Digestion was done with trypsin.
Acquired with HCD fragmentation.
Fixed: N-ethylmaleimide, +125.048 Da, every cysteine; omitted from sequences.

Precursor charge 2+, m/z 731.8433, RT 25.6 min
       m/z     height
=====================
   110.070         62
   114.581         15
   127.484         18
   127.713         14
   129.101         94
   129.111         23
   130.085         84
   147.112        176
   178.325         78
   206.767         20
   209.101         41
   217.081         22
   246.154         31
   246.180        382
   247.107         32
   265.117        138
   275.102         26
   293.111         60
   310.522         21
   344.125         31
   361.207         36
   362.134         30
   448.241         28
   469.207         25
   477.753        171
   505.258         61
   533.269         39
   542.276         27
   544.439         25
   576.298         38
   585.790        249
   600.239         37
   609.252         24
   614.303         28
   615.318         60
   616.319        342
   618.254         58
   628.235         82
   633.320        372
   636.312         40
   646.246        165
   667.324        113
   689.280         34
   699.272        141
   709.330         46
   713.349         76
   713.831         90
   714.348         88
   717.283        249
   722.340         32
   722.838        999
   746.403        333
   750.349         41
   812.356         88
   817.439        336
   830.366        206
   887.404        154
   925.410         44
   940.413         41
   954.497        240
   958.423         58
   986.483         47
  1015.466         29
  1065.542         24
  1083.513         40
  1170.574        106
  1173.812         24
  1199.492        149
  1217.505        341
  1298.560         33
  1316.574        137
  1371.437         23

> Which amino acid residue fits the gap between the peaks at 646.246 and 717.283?
Gap 71.037: alanine (A), residue mass 71.037.

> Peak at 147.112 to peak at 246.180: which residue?
The interval measures 99.068 and matches valine (V), residue mass 99.068.

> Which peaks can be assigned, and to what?
H immonium = 110.070, y1-H2O = 129.101, y1-NH3 = 130.085, y1 = 147.112, int(HA) = 209.101, int(SE) = 217.081, y2 = 246.180, a2 = 265.117, b2-H2O = 275.102, b2 = 293.111, y3 = 361.207, b3-H2O = 362.134, y4 = 448.241, y10++ = 477.753, y5 = 505.258, y11-H2O++ = 533.269, y11++ = 542.276, y6 = 576.298, y12++ = 585.790, b12++ = 609.252, a5 = 618.254, b5-H2O = 628.235, y7 = 633.320, b5 = 646.246, y13++ = 667.324, b6-H2O = 699.272, b6 = 717.283, precursor-H2O++ = 722.838, y8 = 746.403, b7-H2O = 812.356, y9 = 817.439, b7 = 830.366, b9-H2O = 940.413, y10 = 954.497, b9 = 958.423, y12 = 1170.574, b12-H2O = 1199.492, b12 = 1217.505, b13-H2O = 1298.560, b13 = 1316.574

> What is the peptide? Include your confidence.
{"EYSEHAIGAGSDVK": "confident, 99%"}
Apparently also in the isolation window: SSTSLVHNPNYSR (2+, m/z 731.36): y5 = 636.312, y6 = 750.349, y7 = 887.404, y8 = 986.483